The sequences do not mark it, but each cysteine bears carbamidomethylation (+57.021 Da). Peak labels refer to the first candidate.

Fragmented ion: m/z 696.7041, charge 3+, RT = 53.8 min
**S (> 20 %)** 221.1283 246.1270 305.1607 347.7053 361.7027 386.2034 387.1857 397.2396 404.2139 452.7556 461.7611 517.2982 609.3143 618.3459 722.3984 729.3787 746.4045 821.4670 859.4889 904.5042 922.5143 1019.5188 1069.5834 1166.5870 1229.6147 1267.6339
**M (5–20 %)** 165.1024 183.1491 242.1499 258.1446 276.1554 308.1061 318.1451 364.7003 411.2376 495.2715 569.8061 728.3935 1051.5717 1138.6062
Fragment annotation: {"y2 +EK": 276.1554, "y3 +Q": 404.2139, "y4 +I": 517.2982, "y5 +T": 618.3459, "y6 +Q": 746.4045, "y7 +I": 859.4889, "y8 +C": 1019.5188, "y9 +F": 1166.5870, "y10 +T": 1267.6339, "b4": 495.2715, "b5 +N": 609.3143, "b5++": 305.1607, "b6 +L": 722.3984, "b6++": 361.7027, "b7 +V": 821.4670, "b7++": 411.2376, "b8 +T": 922.5143, "b8++": 461.7611, "b9 +F": 1069.5834, "b10 +C": 1229.6147, "y2-H2O": 258.1446, "y3-H2O": 386.2034, "y3-NH3": 387.1857, "y6-H2O": 728.3935, "y6-NH3": 729.3787, "y6-H2O++": 364.7003, "b8-H2O": 904.5042, "b8-H2O++": 452.7556, "b9-H2O": 1051.5717, "a2": 183.1491, "int IQ": 242.1499, "int FC": 308.1061}
Possible identities:
  PLFHNLVTFCIQTIQEK [confident]
Theoretical neutral mass: 2087.0874 Da
Mass error: +1.5 ppm
Observed mass: 2087.090 Da
Residues the ladder does not order: P1-H4, E16-K17

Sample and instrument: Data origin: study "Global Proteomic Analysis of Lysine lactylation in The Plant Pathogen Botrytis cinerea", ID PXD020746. The sample: organism: Botrytis cinerea; strain: B05.10; material: mycelium; genotype: wild type; medium: YEPD; extract: anti-lactyllysine enriched tryptic peptides. Proteins were proteolysed with trypsin. Fragment spectra were generated by HCD and measured on Q Exactive HF.